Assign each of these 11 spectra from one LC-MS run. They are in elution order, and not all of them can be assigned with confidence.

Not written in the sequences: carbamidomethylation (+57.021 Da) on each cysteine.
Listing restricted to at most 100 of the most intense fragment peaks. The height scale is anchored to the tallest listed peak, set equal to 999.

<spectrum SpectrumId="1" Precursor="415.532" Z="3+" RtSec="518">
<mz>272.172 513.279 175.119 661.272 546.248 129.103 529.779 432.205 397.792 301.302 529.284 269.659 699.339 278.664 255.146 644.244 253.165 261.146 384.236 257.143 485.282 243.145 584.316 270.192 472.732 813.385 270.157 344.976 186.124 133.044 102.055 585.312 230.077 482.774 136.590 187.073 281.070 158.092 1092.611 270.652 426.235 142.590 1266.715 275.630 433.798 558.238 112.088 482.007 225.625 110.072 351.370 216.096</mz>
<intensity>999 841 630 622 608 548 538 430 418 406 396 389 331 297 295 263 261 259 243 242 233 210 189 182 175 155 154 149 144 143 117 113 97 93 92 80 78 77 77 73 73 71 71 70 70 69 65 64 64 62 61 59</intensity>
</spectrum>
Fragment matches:
175.12: y1
272.17: y2
136.59: y2^2+
432.21: y3
546.25: y4
661.27: y5
270.19: b2
384.24: b3
513.28: b4
257.14: b4^2+
584.32: b5
699.34: b6
813.39: b7
158.09: y1-NH3
255.15: y2-NH3
644.24: y5-NH3
253.17: b2-NH3
485.28: a4
187.07: int AD
230.08: int DN
112.09: immonium R-NH3
133.04: immonium C(cam)
Candidate peptides: {"IRNQ[Deamidated]ADNCPR": "80%", "IRN[Deamidated]QADNCPR": "20%"}
These differ only in where the modification sits.

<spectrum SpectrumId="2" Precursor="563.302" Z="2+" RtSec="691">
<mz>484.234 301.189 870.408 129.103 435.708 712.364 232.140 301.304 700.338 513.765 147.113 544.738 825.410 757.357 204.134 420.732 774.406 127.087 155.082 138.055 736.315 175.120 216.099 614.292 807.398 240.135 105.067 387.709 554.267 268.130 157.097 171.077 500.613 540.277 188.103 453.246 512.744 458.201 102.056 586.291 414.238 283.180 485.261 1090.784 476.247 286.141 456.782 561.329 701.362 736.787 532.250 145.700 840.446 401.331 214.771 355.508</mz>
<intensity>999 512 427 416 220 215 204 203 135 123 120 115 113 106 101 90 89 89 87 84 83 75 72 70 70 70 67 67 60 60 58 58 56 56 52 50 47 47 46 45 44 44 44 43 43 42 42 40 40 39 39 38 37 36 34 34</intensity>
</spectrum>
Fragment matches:
147.11: y1
204.13: y2
301.19: y3
712.36: y8
840.45: y9
420.73: y9^2+
485.26: y10^2+
513.77: y11^2+
157.10: b2
286.14: b3
414.24: b4
825.41: b9
540.28: y6-H2O
476.25: y10-H2O^2+
268.13: b3-H2O
453.25: b5-H2O
807.40: b9-H2O
129.10: a2
102.06: immonium E
Candidate peptides: {"VGEKGPEGAPGK": "99%"}

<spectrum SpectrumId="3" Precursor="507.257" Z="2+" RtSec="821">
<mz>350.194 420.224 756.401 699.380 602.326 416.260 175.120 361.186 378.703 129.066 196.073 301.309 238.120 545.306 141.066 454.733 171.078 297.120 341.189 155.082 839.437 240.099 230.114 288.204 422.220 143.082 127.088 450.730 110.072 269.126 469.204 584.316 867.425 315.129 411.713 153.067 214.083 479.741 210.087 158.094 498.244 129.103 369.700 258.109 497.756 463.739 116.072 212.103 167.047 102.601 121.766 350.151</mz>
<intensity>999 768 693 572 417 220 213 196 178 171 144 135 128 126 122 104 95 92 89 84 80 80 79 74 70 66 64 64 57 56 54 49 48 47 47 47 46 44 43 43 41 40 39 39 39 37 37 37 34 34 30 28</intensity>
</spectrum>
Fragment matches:
175.12: y1
288.20: y2
416.26: y3
545.31: y4
602.33: y5
699.38: y6
350.19: y6^2+
756.40: y7
378.70: y7^2+
839.44: y8
420.22: y8^2+
463.74: y9^2+
258.11: b3
315.13: b4
469.20: b6
158.09: y1-NH3
584.32: y5-H2O
341.19: y6-H2O^2+
369.70: y7-H2O^2+
411.71: y8-NH3^2+
454.73: y9-H2O^2+
240.10: b3-H2O
297.12: b4-H2O
230.11: a3
127.09: int GP-CO
141.07: int T[Dehydrated]G
143.08: int ST[Dehydrated]-CO
153.07: int ST[Dehydrated]-H2O
155.08: int GP
171.08: int ST[Dehydrated]
212.10: int GPG
238.12: int T[Dehydrated]GP
Candidate peptides: {"SST[Dehydrated]GPGEQLR": "85%"}

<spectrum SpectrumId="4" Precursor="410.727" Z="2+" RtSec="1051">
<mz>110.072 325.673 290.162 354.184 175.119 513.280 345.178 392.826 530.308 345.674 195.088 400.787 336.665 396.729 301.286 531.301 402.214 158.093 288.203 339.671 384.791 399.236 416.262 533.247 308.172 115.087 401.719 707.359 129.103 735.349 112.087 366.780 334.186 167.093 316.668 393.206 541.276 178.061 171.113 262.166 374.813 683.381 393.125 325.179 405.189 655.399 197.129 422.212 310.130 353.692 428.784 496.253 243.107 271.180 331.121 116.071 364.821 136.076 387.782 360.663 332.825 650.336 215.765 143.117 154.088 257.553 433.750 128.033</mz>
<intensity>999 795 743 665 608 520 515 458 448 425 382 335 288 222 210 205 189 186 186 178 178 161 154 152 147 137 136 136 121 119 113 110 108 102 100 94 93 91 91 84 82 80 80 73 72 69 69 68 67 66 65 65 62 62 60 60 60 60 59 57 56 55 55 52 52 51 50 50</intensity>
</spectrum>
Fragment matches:
175.12: y1
288.20: y2
416.26: y3
513.28: y4
683.38: y6
308.17: b3
405.19: b4
533.25: b5
158.09: y1-NH3
271.18: y2-NH3
399.24: y3-NH3
496.25: y4-NH3
290.16: b3-H2O
401.72: prec-H2O^2+
402.21: prec-NH3^2+
110.07: immonium H
112.09: immonium R-NH3
Candidate peptides: {"HVAN[Ammonia-loss]QLR": "70%"}

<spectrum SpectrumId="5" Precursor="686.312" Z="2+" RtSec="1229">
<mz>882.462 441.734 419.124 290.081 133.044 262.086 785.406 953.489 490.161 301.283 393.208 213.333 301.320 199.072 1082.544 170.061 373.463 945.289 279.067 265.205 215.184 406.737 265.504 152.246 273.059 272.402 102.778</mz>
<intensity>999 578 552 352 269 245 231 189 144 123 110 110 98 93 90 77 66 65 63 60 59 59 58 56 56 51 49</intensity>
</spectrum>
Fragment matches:
785.41: y7
393.21: y7^2+
882.46: y8
441.73: y8^2+
1082.54: y10
290.08: b2
419.12: b3
490.16: b4
133.04: a1
262.09: a2
Candidate peptides: {"CEEAPPSAAHFR": "85%"}

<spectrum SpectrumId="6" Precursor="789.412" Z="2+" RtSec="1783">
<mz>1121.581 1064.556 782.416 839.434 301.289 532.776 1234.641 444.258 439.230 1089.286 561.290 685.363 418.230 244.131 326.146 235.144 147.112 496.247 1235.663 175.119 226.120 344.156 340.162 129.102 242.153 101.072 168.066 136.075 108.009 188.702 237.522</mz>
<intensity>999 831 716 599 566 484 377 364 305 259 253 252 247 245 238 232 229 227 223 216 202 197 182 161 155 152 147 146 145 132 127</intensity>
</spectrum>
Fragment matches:
175.12: y1
444.26: y4
685.36: y7
782.42: y8
839.43: y9
1064.56: y11
532.78: y11^2+
1121.58: y12
561.29: y12^2+
1234.64: y13
344.16: b5
326.15: b5-H2O
439.23: b6-H2O
496.25: b7-H2O
226.12: int PQ
242.15: int GAL
340.16: int GPQG
101.07: immonium Q
Candidate peptides: {"GSAGALGPQGPP[Oxidation]GAP[Oxidation]GVR": "40%"}

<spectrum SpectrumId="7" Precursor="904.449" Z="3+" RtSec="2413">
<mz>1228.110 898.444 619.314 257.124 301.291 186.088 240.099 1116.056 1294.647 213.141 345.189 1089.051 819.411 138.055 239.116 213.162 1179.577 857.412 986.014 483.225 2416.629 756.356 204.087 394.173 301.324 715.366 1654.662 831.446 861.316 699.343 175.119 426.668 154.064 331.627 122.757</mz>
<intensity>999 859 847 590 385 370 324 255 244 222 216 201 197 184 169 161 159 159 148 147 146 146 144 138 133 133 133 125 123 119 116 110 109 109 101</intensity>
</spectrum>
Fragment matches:
175.12: y1
345.19: y3
699.34: y7
857.41: y9
619.31: y13^2+
1294.65: y14
986.01: y21^2+
1179.58: y26^2+
1228.11: y27^2+
186.09: b2
257.12: b3
239.12: b3-H2O
240.10: b3-NH3
394.17: b5-NH3
898.44: prec-H2O^3+
Candidate peptides: {"QGAPGASGDRGPP[Oxidation]GPVGPP[Oxidation]GLTGPAGEP[Oxidation]GR": "30%"}

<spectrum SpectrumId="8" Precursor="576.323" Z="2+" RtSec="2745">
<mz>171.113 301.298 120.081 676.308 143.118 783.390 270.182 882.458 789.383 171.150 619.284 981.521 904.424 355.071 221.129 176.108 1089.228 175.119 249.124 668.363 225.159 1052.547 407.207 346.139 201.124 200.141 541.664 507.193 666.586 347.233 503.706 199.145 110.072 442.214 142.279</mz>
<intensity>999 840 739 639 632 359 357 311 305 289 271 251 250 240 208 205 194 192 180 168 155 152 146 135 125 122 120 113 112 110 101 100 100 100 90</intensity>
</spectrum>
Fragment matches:
347.23: y3
668.36: y6
783.39: y7
882.46: y8
981.52: y9
171.11: b2
270.18: b3
143.12: a2
Candidate peptides: {"VAVVN[Deamidated]YASTVK": "99%"}

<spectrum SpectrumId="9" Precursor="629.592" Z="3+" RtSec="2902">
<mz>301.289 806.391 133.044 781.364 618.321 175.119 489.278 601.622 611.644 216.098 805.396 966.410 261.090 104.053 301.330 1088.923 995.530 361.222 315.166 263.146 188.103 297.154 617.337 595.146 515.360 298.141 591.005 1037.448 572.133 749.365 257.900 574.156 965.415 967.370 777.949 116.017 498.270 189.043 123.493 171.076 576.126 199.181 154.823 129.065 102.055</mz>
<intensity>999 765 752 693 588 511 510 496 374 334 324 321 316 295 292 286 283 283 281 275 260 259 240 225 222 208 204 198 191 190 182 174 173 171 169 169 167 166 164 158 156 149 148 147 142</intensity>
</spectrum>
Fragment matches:
175.12: y1
361.22: y3
489.28: y4
618.32: y5
749.37: y6
806.39: y7
966.41: y8
1037.45: y9
216.10: b2
315.17: b3
297.15: b3-H2O
298.14: b3-NH3
188.10: a2
102.06: immonium E
104.05: immonium M
133.04: immonium C(cam)
Candidate peptides: {"NTVMECDACGMQ[Deamidated]QSVR": "95%"}

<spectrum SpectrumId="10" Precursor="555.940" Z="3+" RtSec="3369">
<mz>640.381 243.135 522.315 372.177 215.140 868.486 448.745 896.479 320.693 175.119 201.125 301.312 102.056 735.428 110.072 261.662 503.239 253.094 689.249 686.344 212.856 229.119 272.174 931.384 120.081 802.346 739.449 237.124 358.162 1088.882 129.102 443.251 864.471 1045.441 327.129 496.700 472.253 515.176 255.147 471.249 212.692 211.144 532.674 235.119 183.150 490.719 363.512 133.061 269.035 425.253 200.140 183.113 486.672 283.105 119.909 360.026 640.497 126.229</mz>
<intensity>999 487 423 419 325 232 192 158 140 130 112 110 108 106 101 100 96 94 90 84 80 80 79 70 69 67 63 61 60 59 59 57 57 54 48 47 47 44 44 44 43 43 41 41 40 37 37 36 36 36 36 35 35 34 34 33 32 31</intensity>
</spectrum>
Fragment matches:
175.12: y1
522.32: y4
261.66: y4^2+
735.43: y6
864.47: y7
253.09: b2
689.25: b6
802.35: b7
931.38: b8
358.16: int DLE
102.06: immonium E
110.07: immonium H
120.08: immonium F
Candidate peptides: {"HDFSSDLENVPHLR": "99%"}

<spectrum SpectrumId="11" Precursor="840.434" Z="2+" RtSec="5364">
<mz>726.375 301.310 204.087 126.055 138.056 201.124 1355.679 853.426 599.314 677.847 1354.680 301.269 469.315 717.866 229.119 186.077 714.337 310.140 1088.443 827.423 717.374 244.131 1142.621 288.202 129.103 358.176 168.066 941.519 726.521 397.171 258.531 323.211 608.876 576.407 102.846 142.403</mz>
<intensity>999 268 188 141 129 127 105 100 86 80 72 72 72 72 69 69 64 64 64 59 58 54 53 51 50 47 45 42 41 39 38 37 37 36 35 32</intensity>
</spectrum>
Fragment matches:
244.13: y2
358.18: y3
599.31: y5
714.34: y6
827.42: y7
1142.62: y10
1354.68: y12
677.85: y12^2+
726.38: y13^2+
229.12: b2
853.43: b8
129.10: y1-H2O
717.37: y13-H2O^2+
717.87: y13-NH3^2+
201.12: a2
310.14: int PPD
1355.68: y12 isotope
Candidate peptides: {"DLPPDTTLLDLQNN[Ammonia-loss]K": "60%", "DLPPDTTLLDLQN[Ammonia-loss]NK": "15%"}
These differ only in where the modification sits.

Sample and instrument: Sample from Homo sapiens. Recorded for this sample: material: articular cartilage; clinical group: normal (Collins grade 0-1); treatment: no treatment; time: 21 days culture; medium: low-glucose phenol red-free DMEM. Enzyme used for proteolysis: trypsin. The instrument in this experiment was Q Exactive HF-X; ions were fragmented by HCD.